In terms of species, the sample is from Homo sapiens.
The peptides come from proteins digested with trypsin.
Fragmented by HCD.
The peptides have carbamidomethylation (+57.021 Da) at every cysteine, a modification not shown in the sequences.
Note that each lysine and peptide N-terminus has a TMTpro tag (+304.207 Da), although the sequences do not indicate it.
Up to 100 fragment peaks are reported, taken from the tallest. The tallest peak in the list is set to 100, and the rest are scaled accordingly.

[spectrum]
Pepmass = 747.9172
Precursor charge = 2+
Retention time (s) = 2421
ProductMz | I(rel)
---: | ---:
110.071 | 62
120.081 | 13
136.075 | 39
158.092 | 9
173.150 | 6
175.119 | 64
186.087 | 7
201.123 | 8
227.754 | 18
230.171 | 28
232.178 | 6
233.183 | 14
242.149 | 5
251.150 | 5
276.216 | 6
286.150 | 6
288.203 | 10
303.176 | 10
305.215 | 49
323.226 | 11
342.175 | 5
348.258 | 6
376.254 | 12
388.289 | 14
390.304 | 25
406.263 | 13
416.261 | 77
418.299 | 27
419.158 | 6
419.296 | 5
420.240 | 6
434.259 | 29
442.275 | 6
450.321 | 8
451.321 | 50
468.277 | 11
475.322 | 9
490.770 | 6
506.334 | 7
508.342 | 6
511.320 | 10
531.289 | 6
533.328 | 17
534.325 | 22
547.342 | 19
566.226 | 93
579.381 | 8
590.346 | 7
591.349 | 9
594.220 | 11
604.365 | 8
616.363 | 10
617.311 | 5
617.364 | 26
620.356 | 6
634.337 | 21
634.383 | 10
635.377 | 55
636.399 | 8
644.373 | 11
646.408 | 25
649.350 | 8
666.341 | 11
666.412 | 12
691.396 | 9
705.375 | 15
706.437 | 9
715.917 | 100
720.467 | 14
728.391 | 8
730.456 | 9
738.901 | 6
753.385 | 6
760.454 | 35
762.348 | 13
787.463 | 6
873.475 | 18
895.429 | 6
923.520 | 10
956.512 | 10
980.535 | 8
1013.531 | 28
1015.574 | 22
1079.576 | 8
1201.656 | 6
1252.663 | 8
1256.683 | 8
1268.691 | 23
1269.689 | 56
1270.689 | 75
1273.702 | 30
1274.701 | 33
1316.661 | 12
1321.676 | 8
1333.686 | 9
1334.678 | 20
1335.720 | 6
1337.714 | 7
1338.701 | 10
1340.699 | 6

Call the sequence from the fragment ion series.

Precursor (2+) at m/z 747.9172: neutral mass 1493.820 Da.

Take water plus a proton (19.018) as the start and read the y series from the C-terminus:
y1 175.119: +156.101 = R
y2 303.176: +128.057 = Q
y3 416.261: +113.085 = L/I
y4 531.289: +115.028 = D
y5 644.373: +113.084 = L/I
y? 873.475: +229.102 = perhaps Q + T (order unknown)
Subtract the last y ion from the whole peptide (MH+): 621.35 = a gap, left open

Here is the b series, read from the N-terminus and starting from a proton (1.007):
b1 418.299: +417.292 = L/I with the terminal +304.21
b2 475.322: +57.023 = G
b? 1079.576: +604.254 = a gap, left open
Last b ion to MH+ minus water: 397.24 = a gap, left open

Joining the ladders at b 475.322 and y 873.475: 147.04 = M(+15.99)

These singly charged ions give only part of the sequence: LGM[+15.9949][229.102]LDLQR. Mass does not tell L from I, so L stands for either.

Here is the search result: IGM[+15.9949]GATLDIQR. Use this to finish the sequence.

229.102: GAT, 229.106 by calculation
The whole peptide comes to 1493.820 Da, against 1493.820 measured.

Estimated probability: 99%
Fragment assignments:
y1	175.119
y2	303.176
y3	416.261
y4	531.289
y5	644.373
y8	873.475
b1	418.299
b2	475.322
b8	1079.576
y1-NH3	158.092
y2-NH3	286.150
y6-NH3	728.391
y9-CH4SO	956.512
y10-CH4SO	1013.531
b6-CH4SO	787.463
b8-CH4SO	1015.574
a1	390.304
precursor-CH4SO(2+)	715.917
cleaved tag	305.215